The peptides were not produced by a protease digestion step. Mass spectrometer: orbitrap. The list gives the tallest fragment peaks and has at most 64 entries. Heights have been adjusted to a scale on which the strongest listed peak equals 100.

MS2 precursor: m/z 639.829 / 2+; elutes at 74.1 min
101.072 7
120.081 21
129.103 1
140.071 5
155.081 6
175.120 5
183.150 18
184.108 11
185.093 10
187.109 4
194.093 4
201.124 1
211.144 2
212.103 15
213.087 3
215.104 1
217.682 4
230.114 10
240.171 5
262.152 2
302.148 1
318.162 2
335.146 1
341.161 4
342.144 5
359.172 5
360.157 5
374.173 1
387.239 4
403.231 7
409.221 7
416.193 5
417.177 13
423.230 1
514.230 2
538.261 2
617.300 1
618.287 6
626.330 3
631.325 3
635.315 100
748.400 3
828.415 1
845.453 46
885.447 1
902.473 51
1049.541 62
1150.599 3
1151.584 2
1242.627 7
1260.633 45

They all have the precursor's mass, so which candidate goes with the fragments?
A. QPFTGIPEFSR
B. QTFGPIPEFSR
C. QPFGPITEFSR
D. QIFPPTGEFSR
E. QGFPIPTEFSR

QTFGPIPEFSR, listed as B.

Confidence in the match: firm
Explained peaks:
- y1 +R, 175.120
- y2 +S, 262.152
- y3 +F, 409.221
- y4 +E, 538.261
- y5 +P, 635.315
- y5^2+, 318.162
- y6 +I, 748.400
- y7 +P, 845.453
- y7^2+, 423.230
- y8 +G, 902.473
- y9 +F, 1049.541
- y10 +T, 1150.599
- b2 +QT, 230.114
- y5-H2O, 617.300
- y5-NH3, 618.287
- y8-NH3, 885.447
- b2-H2O, 212.103
- b2-NH3, 213.087
- b3-H2O, 359.172
- b3-NH3, 360.157
- b4-H2O, 416.193
- b4-NH3, 417.177
- b5-NH3, 514.230
- b6-H2O, 626.330
- a1, 101.072
- internal-GP, 155.081
- internal-PI-CO, 183.150
- internal-PI, 211.144
- internal-FGP, 302.148
- internal-PEF, 374.173
- Imm-F, 120.081